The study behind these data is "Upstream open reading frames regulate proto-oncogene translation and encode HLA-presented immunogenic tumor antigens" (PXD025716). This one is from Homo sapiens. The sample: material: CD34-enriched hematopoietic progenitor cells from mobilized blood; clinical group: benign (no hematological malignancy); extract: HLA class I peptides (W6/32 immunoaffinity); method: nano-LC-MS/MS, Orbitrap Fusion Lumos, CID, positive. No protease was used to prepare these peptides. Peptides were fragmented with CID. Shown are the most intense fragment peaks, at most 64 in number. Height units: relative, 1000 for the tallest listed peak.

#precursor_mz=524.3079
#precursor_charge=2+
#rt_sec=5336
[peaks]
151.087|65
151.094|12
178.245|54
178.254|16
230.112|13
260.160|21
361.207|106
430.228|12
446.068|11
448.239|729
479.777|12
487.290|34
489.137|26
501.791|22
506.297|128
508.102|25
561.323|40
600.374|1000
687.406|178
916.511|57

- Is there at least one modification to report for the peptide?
  No reportable modification.

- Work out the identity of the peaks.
  * 260.160 = y2
* 361.207 = y3
* 448.239 = y4
* 561.323 = y5
* 487.290 = b4
* 600.374 = b5
* 687.406 = b6
* 916.511 = b8
* 430.228 = y4-H2O
* 230.112 = int TQ

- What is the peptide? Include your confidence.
  * PYLLISTQI, very strong